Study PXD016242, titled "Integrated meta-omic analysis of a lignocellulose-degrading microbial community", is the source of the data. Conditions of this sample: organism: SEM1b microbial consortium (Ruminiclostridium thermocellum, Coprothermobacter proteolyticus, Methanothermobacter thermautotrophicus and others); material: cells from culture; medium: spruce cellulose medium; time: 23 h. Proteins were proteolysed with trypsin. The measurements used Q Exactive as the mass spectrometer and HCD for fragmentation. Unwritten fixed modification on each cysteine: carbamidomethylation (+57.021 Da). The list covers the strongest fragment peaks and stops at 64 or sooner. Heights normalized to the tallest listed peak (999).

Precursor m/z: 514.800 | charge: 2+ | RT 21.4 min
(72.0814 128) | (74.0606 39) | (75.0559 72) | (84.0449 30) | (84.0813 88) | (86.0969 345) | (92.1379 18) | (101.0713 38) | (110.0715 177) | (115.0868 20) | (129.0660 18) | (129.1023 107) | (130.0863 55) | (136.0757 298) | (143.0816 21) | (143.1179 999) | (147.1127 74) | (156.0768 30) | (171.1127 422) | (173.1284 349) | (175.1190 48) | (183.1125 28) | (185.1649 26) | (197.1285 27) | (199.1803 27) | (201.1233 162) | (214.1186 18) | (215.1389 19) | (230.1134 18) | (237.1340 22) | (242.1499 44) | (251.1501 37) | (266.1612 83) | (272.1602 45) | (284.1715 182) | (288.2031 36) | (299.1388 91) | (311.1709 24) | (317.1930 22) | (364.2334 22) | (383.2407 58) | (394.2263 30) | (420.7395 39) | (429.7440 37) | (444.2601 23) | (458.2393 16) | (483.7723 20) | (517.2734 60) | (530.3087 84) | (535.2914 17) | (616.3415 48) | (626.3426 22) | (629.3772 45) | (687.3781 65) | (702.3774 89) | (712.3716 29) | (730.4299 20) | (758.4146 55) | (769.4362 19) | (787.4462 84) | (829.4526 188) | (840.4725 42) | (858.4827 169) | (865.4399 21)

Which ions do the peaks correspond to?
143.1179 -> a(2), 171.1127 -> b(2), 86.0969 -> immonium L/I, 284.1715 -> y(2), 110.0715 -> immonium H, 858.4827 -> y(8), 72.0814 -> immonium V, 129.1023 -> y(1)-H2O, 84.0813 -> immonium K-NH3, 530.3087 -> y(4), 787.4462 -> y(7), 266.1612 -> y(2)-H2O, 147.1127 -> y(1), 383.2407 -> y(3), 130.0863 -> y(1)-NH3, 629.3772 -> y(5), 242.1499 -> b(3), 840.4725 -> y(8)-H2O, 74.0606 -> immonium T, 420.7395 -> y(8)-H2O²⁺, 101.0713 -> internal AG-CO, 429.7440 -> y(8)²⁺, 394.2263 -> y(7)²⁺, 237.1340 -> internal VH, 730.4299 -> y(6), 769.4362 -> y(7)-H2O, 230.1134 -> internal AGT, 129.0660 -> internal AG

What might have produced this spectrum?
GIAGTVFVHK
Posterior probability: 0.99
Another precursor seems to contribute: TVAAAVAEAAR, 2+, precursor 515.29. Ions: 175.1190 -> y(1), 201.1233 -> b(2), 272.1602 -> b(3), 317.1930 -> y(3), 517.2734 -> y(5), 616.3415 -> y(6), 687.3781 -> y(7), 758.4146 -> y(8), 829.4526 -> y(9)